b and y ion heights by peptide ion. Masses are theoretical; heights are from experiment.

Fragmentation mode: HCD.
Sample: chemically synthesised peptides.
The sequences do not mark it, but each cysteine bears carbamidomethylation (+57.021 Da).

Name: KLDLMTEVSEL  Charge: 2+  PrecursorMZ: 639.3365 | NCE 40
132.10|999 = y1
242.19|59 = b2
261.14|88 = y2
348.18|132 = y3
357.21|279 = b3
470.30|250 = b4
601.34|397 = b5
702.39|250 = b6
831.43|676 = b7
930.50|132 = b8
1017.53|44 = b9

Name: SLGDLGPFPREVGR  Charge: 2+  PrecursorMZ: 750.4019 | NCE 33
175.12|80 = y1
201.12|60 = b2
232.14|20 = y2
258.14|20 = b3
331.21|100 = y3
373.17|80 = b4
460.25|20 = y4
479.27|50 = y8++
486.26|10 = b5
507.78|70 = y9++
564.32|999 = y10++
621.83|20 = y11++
650.34|40 = y12++
706.89|20 = y13++
713.41|20 = y6
957.53|10 = y8
1014.55|20 = y9
1169.59|40 = b11
1325.68|30 = b13

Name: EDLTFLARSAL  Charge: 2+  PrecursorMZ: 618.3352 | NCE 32
132.10|80 = y1
203.14|30 = y2
245.08|519 = b2
290.17|10 = y3
358.16|150 = b3
389.23|20 = y7++
446.27|180 = y4
459.21|90 = b4
517.31|649 = y5
606.28|20 = b5
630.39|849 = y6
777.46|999 = y7
878.51|739 = y8
946.50|40 = b8
991.59|150 = y9
1033.53|20 = b9
1104.57|30 = b10
1106.62|30 = y10

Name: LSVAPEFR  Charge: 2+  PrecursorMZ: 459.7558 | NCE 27
175.12|130 = y1
201.12|410 = b2
274.64|260 = y4++
300.19|100 = b3
310.16|40 = y5++
322.19|160 = y2
371.23|60 = b4
548.28|999 = y4
619.32|839 = y5
718.39|729 = y6
805.42|559 = y7

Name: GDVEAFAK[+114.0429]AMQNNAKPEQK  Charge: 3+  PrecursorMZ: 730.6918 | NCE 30
147.11|90 = y1
173.06|90 = b2
272.12|380 = b3
275.17|160 = y2
401.17|210 = b4
404.21|20 = y3
407.72|20 = y7++
464.75|30 = y8++
472.20|180 = b5
501.27|999 = y4
528.78|50 = y9++
594.30|100 = y10++
619.27|70 = b6
629.36|160 = y5
629.81|220 = y11++
690.31|60 = b7
700.40|100 = y6
750.88|400 = y12++
786.40|539 = y13++
814.44|90 = y7
845.40|20 = b15++
859.94|569 = y14++
895.45|569 = y15++
928.48|150 = y8
932.45|40 = b8
959.98|370 = y16++
1003.48|30 = b9
1009.51|60 = y17++
1056.54|90 = y9
1187.58|120 = y10
1258.62|160 = y11

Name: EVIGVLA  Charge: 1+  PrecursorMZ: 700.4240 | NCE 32
203.14|370 = y2
229.12|559 = b2
342.20|140 = b3
399.22|999 = b4
498.29|579 = b5

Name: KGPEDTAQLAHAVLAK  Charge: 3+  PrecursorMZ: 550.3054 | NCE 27
147.11|350 = y1
186.12|70 = b2
218.15|190 = y2
314.65|20 = b6++
319.70|360 = y6++
331.23|120 = y3
350.17|70 = b7++
355.22|210 = y7++
411.76|140 = y8++
412.22|20 = b4
414.20|200 = b8++
430.30|100 = y4
470.74|150 = b9++
475.79|70 = y9++
501.34|280 = y5
506.26|40 = b10++
511.31|50 = y10++
527.25|80 = b5
561.84|150 = y11++
574.79|310 = b11++
610.31|430 = b12++
619.35|100 = y12++
628.29|90 = b6
638.40|589 = y6
659.84|480 = b13++
683.87|40 = y13++
699.33|250 = b7
709.44|440 = y7
716.38|500 = b14++
732.40|320 = y14++
751.90|509 = b15++
760.91|999 = y15++
822.52|200 = y8
827.39|460 = b8
940.47|120 = b9
950.58|60 = y9
1011.51|160 = b10
1021.62|20 = y10
1122.66|10 = y11

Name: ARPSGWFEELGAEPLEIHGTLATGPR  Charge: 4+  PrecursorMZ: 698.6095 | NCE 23
228.15|30 = b2
401.70|30 = b7++
454.59|30 = y13+++
455.25|20 = y9++
466.22|110 = b8++
501.28|10 = y5
511.79|10 = y10++
530.75|320 = b9++
576.31|10 = y11++
577.98|50 = y17+++
587.29|230 = b10++
615.80|110 = b11++
632.85|10 = y12++
651.32|60 = b12++
655.33|110 = b6
681.38|579 = y13++
715.84|70 = b13++
745.90|150 = y14++
772.43|50 = y8
781.42|210 = y15++
802.40|110 = b7
809.93|999 = y16++
855.43|10 = y24+++
866.47|190 = y17++
909.49|60 = y9
930.99|70 = y18++
995.52|30 = y19++
1022.57|20 = y10
1060.48|200 = b9
1173.57|20 = b10
1230.59|10 = b11

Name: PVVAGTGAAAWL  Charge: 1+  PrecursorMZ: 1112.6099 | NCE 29
197.13|310 = b2
296.20|569 = b3
318.18|140 = y2
367.23|480 = b4
389.22|40 = y3
424.26|230 = b5
460.26|40 = y4
525.30|300 = b6
531.29|10 = y5
582.32|240 = b7
588.31|20 = y6
653.36|689 = b8
689.36|40 = y7
724.40|919 = b9
746.38|100 = y8
795.44|999 = b10
817.42|90 = y9
916.49|40 = y10
981.52|260 = b11